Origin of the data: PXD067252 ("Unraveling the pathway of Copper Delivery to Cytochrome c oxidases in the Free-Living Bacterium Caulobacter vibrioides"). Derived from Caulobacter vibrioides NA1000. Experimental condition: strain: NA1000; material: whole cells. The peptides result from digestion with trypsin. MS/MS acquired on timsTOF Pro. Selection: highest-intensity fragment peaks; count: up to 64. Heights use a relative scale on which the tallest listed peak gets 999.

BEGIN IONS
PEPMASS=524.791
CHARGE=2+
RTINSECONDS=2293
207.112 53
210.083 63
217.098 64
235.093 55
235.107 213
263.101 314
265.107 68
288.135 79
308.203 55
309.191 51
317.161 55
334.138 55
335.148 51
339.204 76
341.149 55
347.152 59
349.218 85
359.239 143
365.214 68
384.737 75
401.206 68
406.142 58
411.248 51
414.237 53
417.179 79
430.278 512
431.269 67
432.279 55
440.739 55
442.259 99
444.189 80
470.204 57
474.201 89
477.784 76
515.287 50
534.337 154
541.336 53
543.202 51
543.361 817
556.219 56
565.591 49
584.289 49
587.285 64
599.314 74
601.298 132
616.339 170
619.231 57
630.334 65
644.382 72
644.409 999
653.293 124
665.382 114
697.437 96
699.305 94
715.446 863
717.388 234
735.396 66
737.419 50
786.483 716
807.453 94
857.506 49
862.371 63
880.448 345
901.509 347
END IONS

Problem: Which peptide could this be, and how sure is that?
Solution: FDAATIAALR
Confidence in the match: confident, 99%
Other possibilities: none close

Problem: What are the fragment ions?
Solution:
  235.107 a2
  263.101 b2
  334.138 b3
  349.218 y7-H2O^2
  359.239 y3
  384.737 y8-H2O^2
  430.278 y4
  543.361 y5
  601.298 b6-H2O
  644.409 y6
  697.437 y7-H2O
  715.446 y7
  786.483 y8
  901.509 y9